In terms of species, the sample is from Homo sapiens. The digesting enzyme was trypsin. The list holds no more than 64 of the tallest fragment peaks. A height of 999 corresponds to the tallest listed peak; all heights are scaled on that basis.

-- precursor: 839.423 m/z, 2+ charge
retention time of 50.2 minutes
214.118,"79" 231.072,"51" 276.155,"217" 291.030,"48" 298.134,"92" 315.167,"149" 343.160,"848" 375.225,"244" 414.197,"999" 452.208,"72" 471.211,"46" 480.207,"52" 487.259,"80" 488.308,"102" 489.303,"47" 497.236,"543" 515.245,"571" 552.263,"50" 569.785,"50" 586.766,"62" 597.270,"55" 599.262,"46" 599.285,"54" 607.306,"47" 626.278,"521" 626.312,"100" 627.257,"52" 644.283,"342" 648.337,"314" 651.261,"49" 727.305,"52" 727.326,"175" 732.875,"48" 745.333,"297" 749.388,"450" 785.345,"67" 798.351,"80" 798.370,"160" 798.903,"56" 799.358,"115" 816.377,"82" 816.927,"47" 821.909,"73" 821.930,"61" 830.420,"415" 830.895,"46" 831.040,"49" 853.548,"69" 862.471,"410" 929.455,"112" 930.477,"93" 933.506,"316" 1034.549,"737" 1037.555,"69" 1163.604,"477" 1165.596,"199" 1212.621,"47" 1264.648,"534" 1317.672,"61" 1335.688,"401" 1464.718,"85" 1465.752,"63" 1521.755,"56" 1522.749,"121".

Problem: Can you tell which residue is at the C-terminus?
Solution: Residue: lysine (K).

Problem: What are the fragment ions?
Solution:
276.155: y2 +EK
375.225: y3 +V
488.308: y4 +L
648.337: y5 +C[+57.0215]
749.388: y6 +T
862.471: y7 +L
933.506: y8 +A
1034.549: y9 +T
1163.604: y10 +E
1264.648: y11 +T
1335.688: y12 +A
1464.718: y13 +E
732.875: y13^2
1521.755: y14 +G
214.118: b2 +[+57.0215]-VG
343.160: b3 +E
414.197: b4 +A
515.245: b5 +T
644.283: b6 +E
745.333: b7 +T
816.377: b8 +A
929.455: b9 +L
1317.672: y12-H2O
497.236: b5-H2O
626.278: b6-H2O
727.326: b7-H2O
798.370: b8-H2O
315.167: a3
830.420: prec-H2O^2
830.895: prec-NH3^2

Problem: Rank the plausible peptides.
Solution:
#1 [+57.0215]-VGEATETALTC[+57.0215]LVEK - high

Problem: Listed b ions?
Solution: b2, b3, b4, b5, b6, b7, b8 and b9.

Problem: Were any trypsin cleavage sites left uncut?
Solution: Missed sites: 0.

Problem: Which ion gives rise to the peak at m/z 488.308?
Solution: The peak at m/z 488.308 is y4: the last 4 residues (LVEK), charge 1+.

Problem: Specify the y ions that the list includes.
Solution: y2, y3, y4, y5, y6, y7, y8, y9, y10, y11, y12, y13 and y14.